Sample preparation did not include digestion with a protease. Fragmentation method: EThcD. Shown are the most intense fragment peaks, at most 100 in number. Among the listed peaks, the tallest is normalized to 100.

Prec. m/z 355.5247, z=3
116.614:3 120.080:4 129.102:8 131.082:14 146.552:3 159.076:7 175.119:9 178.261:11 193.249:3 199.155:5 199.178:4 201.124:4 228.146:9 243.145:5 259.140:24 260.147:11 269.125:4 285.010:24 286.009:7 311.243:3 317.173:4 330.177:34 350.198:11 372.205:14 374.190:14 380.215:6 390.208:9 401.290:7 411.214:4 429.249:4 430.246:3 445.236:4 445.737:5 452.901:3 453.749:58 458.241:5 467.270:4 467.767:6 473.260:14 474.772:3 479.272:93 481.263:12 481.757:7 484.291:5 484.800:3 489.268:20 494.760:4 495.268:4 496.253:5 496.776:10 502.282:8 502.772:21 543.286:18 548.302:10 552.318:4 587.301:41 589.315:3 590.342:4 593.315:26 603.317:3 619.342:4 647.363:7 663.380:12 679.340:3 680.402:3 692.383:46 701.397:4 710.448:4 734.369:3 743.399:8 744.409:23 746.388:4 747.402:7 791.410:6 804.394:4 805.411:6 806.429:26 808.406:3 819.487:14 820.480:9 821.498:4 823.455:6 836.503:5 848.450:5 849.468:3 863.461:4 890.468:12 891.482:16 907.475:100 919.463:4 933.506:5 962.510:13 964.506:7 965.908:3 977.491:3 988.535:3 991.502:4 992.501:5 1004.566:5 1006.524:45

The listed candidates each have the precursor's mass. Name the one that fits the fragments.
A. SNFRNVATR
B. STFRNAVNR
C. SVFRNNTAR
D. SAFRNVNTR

Choose D, SAFRNVNTR.

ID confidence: 0.99
Assigned peaks:
immonium F 120.080
a2 131.082
b2 159.076
y1 175.119
y2-17 259.140
z2 260.147
z6^2+ 372.205
z3 374.190
y6^2+ 380.215
y3 390.208
y7-17^2+ 445.236
z7^2+ 445.737
y7^2+ 453.749
z4 473.260
c4 479.272
z8^2+ 481.263
z5 587.301
c5 593.315
y5 603.317
c6 692.383
z6 743.399
z6+1 744.409
c7 806.429
z7 890.468
z7+1 891.482
c8 907.475
z8+1 962.510